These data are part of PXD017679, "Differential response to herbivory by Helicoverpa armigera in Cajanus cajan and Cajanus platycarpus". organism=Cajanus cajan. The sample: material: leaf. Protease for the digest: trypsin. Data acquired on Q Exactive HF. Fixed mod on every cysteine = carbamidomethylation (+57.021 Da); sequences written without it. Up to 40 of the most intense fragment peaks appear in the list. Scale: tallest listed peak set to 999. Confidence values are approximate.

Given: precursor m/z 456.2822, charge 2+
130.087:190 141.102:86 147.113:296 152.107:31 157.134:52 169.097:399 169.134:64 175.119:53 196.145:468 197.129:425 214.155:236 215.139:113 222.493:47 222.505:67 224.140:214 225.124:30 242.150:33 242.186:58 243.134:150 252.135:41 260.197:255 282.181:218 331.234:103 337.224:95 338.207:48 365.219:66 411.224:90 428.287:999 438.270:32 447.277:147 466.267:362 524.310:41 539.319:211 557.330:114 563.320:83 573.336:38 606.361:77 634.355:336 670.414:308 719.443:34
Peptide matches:
1) QILEPAIK - 99%
Modifications: none
Calculated monoisotopic mass: 910.5488 Da
Intensity explained: 77%
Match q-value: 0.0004
Species: Cajanus cajan
Ions assigned: 147.113 y1, 260.197 y2, 331.234 y3, 428.287 y4, 557.330 y5, 670.414 y6, 242.150 b2, 130.087 y1-17, 242.186 y2-18, 539.319 y5-18, 224.140 b2-18, 225.124 b2-17, 337.224 b3-18, 338.207 b3-17, 466.267 b4-18, 563.320 b5-18, 634.355 b6-18, 214.155 a2, 447.277 parent-18(2+), 141.102 PA-28 internal, 169.097 PA internal, 215.139 LE-28 internal, 243.134 LE internal, 282.181 PAI internal, 411.224 LEPA internal